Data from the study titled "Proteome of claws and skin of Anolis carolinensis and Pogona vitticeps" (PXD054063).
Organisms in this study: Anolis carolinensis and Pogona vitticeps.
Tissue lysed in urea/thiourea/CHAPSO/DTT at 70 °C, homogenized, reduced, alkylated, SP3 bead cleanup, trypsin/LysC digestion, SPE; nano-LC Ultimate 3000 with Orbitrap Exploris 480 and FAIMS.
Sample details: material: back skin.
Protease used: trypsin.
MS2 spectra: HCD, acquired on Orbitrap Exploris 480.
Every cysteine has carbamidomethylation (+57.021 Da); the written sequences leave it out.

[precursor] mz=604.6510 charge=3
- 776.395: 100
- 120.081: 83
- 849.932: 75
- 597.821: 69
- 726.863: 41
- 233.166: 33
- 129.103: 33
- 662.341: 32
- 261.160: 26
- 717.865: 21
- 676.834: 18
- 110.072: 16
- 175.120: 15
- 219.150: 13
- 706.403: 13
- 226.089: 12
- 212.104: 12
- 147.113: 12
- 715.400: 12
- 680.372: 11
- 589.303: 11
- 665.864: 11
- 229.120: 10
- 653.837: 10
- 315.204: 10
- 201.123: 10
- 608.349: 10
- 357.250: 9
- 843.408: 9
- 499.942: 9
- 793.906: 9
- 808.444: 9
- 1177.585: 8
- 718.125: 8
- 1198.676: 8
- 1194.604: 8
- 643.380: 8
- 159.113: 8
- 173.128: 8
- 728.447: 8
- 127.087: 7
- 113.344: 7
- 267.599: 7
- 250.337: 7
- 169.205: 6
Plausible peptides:
1. IFVEEPIYDEFVRR (very high, 99%)
Elemental formula: C85H126N20O24 | Theoretical neutral mass: 1810.9254 Da | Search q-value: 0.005 | Observed mass: 1810.931 Da
Matched peaks: imm. F at 120.081 | y1 at 175.120 | internal VE-CO at 201.123 | internal VE at 229.120 | a2 at 233.166 | b2 at 261.160 | y9-NH3^2 at 589.303 | y9^2 at 597.821 | y10^2 at 662.341 | y5 at 706.403 | y11-H2O^2 at 717.865 | y11^2 at 726.863 | y12^2 at 776.395 | y13^2 at 849.932